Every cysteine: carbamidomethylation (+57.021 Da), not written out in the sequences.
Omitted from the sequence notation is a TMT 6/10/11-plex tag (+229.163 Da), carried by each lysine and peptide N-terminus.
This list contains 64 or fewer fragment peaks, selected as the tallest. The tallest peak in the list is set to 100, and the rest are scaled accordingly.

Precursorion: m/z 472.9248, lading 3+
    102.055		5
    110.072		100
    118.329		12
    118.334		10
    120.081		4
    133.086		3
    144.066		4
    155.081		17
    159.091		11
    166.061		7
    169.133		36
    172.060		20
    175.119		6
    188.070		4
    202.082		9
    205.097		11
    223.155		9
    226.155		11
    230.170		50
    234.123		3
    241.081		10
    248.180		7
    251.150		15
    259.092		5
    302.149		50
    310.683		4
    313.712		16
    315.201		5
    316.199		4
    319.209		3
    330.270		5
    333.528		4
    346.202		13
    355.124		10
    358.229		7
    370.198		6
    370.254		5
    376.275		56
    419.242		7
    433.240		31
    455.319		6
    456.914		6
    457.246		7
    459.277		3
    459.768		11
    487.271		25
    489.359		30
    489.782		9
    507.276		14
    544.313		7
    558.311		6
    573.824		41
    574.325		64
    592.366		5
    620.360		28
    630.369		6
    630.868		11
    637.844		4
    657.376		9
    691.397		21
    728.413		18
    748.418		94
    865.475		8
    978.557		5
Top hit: GAEIGAHLHPW - 99%
Modifications: only the fixed ones
Elemental formula: C63[13C]4H98N17[15N]O16
Error: +0.9 ppm
Share of listed intensity explained: 34%
Measured neutral mass: 1415.753 Da
Specificity: one end was not made by the enzyme
Annotation:
205.097	y1
302.149	y2
358.229	b2
487.271	b3
657.376	b5
728.413	b6
865.475	b7
433.240	b7++
978.557	b8
489.782	b8++
558.311	b9++
459.277	a3
102.055	immonium E
110.072	immonium H
159.091	immonium W
230.170	whole tag

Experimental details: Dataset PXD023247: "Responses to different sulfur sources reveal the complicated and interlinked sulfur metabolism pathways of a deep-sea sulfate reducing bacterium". Source species: Oceanidesulfovibrio marinus. Conditions of this sample: run type: fraction series; strain: CS1; material: cells. The enzyme used for digestion was trypsin. Instrument used: Q Exactive Plus. Fragmentation used: HCD.